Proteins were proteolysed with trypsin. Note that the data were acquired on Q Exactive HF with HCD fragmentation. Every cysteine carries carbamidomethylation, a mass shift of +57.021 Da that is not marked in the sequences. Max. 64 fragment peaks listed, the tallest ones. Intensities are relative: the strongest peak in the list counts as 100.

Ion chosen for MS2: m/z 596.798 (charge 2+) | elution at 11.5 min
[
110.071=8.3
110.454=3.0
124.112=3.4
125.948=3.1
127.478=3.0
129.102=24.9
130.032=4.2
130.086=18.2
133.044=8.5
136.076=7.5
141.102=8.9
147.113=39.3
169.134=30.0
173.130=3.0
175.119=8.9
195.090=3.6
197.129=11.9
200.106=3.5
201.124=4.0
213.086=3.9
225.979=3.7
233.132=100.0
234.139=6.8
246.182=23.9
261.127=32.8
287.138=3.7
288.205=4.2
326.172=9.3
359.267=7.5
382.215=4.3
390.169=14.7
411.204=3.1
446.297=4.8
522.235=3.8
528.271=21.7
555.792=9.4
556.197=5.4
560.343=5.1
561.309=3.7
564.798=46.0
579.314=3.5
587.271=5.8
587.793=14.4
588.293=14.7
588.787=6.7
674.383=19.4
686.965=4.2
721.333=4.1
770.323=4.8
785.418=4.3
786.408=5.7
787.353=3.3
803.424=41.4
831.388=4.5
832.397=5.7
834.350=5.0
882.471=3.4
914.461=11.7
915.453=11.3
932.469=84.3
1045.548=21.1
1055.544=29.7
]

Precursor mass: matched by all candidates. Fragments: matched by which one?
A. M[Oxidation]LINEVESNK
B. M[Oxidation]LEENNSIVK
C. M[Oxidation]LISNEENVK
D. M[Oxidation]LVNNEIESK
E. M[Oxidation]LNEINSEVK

(B)
Ion matches (b and y): 4 for A, 11 for B, 5 for C, 4 for D and 5 for E.

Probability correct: 99%
Matched peaks:
a2: 233.132
y8: 932.469
p-CH4SO 2+: 564.798
y7: 803.424
y1: 147.113
b2: 261.127
y1-H2O: 129.102
y2: 246.182
y9: 1045.548
y6: 674.383
y1-NH3: 130.086
p-H2O 2+ M+1: 588.293
b3: 390.169
p-H2O 2+: 587.793
b2-CH4SO: 197.129
y8-H2O: 914.461
b3-CH4SO: 326.172
y3: 359.267
y5: 560.343
y4: 446.297
y7-H2O: 785.418
internal SI: 201.124
internal SI-CO: 173.130